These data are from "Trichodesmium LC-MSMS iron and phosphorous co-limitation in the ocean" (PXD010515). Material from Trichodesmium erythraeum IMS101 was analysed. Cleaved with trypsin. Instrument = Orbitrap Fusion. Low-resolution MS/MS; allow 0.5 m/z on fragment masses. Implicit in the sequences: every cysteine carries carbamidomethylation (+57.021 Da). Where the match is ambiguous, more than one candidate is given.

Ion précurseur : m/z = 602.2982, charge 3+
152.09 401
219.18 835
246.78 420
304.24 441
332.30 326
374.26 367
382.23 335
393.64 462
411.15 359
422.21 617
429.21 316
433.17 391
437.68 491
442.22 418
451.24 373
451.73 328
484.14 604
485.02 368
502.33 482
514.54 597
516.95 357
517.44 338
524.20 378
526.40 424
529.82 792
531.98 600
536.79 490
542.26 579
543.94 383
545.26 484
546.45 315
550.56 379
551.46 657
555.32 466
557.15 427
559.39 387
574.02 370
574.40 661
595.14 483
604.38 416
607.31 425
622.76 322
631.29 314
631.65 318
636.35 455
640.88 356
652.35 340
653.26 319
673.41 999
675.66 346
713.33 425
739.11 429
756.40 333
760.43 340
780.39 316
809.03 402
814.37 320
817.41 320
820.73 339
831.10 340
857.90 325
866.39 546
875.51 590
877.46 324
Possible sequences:
  QNTNTNVSASDVTVAGAR, 90%
PTMs: none; Theoretical neutral mass: 1803.8711 Da; Error: +0.9 ppm; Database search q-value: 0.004; Source protein: Uncharacterized protein (Tery_4120, Q10X96); Residues: 1166-1183; Taxon: Trichodesmium erythraeum; Precursor neutral mass: 1803.873 Da
Assigned peaks: 374.26 [y4] | 517.44 [y11(2+)] | 559.39 [b5] | 574.40 [y6] | 673.41 [y7 or b6] | 780.39 [b16(2+)] | 875.51 [y9]